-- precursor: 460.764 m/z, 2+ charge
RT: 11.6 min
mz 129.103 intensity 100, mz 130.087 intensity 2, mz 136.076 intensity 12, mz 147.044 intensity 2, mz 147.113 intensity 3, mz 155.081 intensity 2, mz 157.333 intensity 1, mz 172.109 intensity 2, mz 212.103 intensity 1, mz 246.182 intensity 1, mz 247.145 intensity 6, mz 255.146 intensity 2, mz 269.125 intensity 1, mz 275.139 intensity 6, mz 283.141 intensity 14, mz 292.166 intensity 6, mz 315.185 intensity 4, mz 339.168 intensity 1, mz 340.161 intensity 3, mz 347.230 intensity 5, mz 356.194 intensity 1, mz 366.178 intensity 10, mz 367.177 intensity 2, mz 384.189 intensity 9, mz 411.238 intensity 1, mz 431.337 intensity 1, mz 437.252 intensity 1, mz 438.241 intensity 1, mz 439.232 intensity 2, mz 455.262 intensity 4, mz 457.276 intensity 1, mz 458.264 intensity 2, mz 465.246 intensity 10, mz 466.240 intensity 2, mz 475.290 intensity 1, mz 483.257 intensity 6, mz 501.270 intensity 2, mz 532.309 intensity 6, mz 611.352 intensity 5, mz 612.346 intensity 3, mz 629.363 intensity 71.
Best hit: YKPGQTVK (confidence 99%)
PTMs: none
Elemental formula: C42H69N11O12
Organism: Homo sapiens
Neutral mass: 919.513 Da
Specificity: one end was not made by the enzyme
Order not shown by the fragments: Y1-K2
Labelled peaks: y(1) 147.113, y(2) 246.182, y(3) 347.230, y(4) 475.290, y(5) 532.309, y(6) 629.363, y(6)^2+ 315.185, b(2) 292.166, y(1)-H2O 129.103, y(1)-NH3 130.087, y(4)-H2O 457.276, y(4)-NH3 458.264, y(6)-H2O 611.352, b(2)-NH3 275.139, internal PG 155.081, internal PGQ 283.141, internal PGQT 384.189, internal KPGQ 411.238, internal PGQTV 483.257, immonium Y 136.076

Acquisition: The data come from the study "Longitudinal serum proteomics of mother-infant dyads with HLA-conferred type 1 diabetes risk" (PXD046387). The sample under study is from Homo sapiens. Sample conditions: material: serum; clinical group: HLA-conferred type 1 diabetes risk. Proteolytic enzyme: trypsin. MS2 spectra: HCD, acquired on Q Exactive HF.